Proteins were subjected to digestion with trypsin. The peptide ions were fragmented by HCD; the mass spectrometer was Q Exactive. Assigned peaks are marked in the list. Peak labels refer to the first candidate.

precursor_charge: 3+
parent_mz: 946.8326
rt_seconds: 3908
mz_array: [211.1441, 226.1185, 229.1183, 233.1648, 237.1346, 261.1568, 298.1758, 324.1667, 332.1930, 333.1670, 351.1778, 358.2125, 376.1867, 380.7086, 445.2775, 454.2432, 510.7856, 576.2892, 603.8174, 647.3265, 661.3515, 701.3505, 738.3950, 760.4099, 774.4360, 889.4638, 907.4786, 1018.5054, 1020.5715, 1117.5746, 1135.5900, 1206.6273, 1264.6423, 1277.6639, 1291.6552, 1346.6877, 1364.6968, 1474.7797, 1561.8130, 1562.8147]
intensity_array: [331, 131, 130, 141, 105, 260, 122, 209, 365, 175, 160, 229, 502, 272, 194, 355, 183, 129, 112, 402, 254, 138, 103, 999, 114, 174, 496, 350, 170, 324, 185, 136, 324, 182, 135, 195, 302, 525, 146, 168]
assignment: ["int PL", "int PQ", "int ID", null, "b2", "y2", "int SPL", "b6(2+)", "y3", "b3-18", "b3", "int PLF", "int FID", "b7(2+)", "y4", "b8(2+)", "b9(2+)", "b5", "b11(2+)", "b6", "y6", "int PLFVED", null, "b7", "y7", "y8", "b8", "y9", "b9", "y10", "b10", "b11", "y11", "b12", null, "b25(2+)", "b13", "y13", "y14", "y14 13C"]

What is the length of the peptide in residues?
Peptide length = 26 residues.

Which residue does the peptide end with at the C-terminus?
Lysine (K)

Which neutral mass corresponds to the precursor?
2837.476 Da [(m/z − 1.00728) × 3].

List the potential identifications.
{"HVNPQAIFIDAASPLFVEDISQ(deam)IANK": "95%"}

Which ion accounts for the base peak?
m/z 760.4099 is identified as b7, representing the first 7 residues (HVNPQAI), charge 1+.

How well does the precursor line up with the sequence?
Expected m/z 946.8273; deviation +5.6 ppm.